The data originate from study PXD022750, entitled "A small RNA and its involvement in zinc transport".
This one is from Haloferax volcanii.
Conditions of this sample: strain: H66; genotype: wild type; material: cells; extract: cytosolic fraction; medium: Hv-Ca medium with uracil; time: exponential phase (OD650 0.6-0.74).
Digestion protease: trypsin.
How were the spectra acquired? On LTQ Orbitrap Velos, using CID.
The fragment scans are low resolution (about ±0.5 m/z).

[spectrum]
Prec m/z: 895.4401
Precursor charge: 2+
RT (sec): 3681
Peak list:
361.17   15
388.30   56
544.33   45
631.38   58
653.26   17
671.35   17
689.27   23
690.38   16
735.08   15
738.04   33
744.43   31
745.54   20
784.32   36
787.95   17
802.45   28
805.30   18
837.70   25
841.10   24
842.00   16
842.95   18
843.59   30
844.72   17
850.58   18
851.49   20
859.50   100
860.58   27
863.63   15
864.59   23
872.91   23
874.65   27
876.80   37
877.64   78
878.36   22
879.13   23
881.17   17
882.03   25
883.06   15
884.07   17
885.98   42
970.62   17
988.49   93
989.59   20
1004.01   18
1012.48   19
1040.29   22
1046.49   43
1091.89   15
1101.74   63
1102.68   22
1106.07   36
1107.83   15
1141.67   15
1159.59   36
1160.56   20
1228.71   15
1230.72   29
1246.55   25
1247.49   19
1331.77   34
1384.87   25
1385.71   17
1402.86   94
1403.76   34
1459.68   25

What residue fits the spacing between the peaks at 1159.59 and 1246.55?
The gap comes to 86.96. The residue that fits is serine (S), residue mass 87.03.

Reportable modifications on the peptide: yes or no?
No, none to report.

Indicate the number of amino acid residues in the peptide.
17 residues in total.

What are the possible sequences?
1. SEEITELEDISGVGPSK: high, 99%

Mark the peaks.
388.30 → y4
544.33 → y6
631.38 → y7
744.43 → y8
859.50 → y9
988.49 → y10
1101.74 → y11
1230.72 → y12
1331.77 → y13
689.27 → b6
802.45 → b7
1046.49 → b9
1159.59 → b10
1246.55 → b11
1459.68 → b14
671.35 → b6-H2O
784.32 → b7-H2O
885.98 → precursor-H2O(2+)
860.58 → y9 M+1
989.59 → y10 M+1
1102.68 → y11 M+1
1160.56 → b10 M+1
1247.49 → b11 M+1

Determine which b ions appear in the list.
b6, b7, b9, b10, b11 and b14.

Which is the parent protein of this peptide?
Large ribosomal subunit protein eL32 (FQA18_18285, A0A558FWI8), residues 2 to 18.

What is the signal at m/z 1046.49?
The peak at m/z 1046.49 comes from b9, that is, the first 9 residues (SEEITELED), charge 1+.

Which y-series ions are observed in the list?
y4, y6, y7, y8, y9, y10, y11, y12 and y13.